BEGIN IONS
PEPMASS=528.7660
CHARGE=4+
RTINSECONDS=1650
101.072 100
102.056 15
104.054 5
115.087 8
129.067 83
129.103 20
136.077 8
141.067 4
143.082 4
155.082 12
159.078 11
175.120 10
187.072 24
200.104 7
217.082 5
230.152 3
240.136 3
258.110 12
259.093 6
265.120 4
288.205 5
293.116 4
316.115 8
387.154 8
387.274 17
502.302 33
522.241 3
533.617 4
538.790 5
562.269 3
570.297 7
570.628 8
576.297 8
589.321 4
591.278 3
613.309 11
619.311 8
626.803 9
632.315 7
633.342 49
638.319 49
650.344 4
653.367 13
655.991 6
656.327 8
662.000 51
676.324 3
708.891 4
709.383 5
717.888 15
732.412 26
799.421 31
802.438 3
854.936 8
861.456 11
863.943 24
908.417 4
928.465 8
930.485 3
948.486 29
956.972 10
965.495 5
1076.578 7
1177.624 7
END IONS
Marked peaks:
175.120 → y1 +R
288.205 → y2 +L
387.274 → y3 +V
502.302 → y4 +D
633.342 → y5 +M
732.412 → y6 +V
861.456 → y7 +E
948.486 → y8 +S
1076.578 → y9 +K
538.790 → y9(2+)
1177.624 → y10 +T
589.321 → y10(2+)
653.367 → y11(2+) +K
717.888 → y12(2+) +E
799.421 → y13(2+) +Y
863.943 → y14(2+) +E
576.297 → y14(3+)
928.465 → y15(2+) +E
619.311 → y15(3+)
956.972 → y16(2+) +G
638.319 → y16(3+)
662.000 → y17(3+) +A
129.067 → b2 +GA
200.104 → b3 +A
930.485 → y8-18
854.936 → y14-18(2+)
101.072 → a2
115.087 → int AA-28
143.082 → int AA
159.078 → int GE-28
187.072 → int GE
217.082 → int SE
230.152 → int KT
258.110 → int AGE
259.093 → int EE
265.120 → int EY-28
293.116 → int EY
316.115 → int GEE
387.154 → int AGEE
102.056 → imm E
104.054 → imm M
136.077 → imm Y
Assignment: GAAGEEYEKTKSEVMDVLR
Assignment confidence: almost certain, 99%
PTMs: none; Precursor error: +6.8 ppm; Matched intensity: 84%; Bonds covered: 17 of 18; Residues the ladder does not order: G1-A2

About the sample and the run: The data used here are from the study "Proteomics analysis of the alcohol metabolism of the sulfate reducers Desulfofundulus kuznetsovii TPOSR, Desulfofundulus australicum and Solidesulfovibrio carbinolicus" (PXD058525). The sample: material: cells; genotype: wild type; treatment: electron donor: ethanol; dose: 20 mM; medium: sulfate basal medium with cobalt and vitamin B12; time: mid-exponential phase. The sample was digested using trypsin. Spectra were recorded on Orbitrap Exploris 480 using HCD fragmentation.